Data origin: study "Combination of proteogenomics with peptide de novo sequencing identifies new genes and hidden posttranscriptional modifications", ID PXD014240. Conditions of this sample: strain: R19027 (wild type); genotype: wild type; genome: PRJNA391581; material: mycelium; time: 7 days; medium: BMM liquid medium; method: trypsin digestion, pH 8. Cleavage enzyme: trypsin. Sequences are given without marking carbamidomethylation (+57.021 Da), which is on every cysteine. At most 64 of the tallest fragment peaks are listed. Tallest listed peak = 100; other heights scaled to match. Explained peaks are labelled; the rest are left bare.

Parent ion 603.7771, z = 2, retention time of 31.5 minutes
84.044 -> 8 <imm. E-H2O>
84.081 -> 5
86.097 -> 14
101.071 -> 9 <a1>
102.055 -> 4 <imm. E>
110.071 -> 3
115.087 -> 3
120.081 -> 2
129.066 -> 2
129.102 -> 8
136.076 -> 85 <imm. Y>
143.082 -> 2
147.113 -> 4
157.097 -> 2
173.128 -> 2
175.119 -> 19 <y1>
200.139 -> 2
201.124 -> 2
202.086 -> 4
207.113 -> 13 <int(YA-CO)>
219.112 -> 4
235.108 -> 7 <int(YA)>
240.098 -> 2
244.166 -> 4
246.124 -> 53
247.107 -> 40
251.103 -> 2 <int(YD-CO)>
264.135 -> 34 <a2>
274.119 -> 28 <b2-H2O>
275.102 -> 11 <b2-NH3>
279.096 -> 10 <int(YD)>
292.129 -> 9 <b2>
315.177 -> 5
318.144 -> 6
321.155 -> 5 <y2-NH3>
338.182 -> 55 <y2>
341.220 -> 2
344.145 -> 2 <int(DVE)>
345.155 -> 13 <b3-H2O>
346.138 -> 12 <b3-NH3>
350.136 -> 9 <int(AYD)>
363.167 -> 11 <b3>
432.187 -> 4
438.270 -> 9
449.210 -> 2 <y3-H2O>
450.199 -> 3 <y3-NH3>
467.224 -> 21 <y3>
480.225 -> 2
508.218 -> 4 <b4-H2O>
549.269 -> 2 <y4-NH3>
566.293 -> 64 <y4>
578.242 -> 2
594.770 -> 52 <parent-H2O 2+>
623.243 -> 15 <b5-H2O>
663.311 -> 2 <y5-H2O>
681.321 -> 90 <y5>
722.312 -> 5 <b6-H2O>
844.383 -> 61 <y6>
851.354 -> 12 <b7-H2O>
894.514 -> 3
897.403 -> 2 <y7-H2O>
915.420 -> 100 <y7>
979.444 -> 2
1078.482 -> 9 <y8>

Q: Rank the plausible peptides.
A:
  QYAYDVEYR, 0.99

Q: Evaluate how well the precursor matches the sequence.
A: By calculation the m/z is 603.7749, which means an error of +3.6 ppm.

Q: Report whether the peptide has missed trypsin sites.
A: Missed sites: 0.

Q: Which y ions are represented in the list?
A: y1, y2, y3, y4, y5, y6, y7 and y8.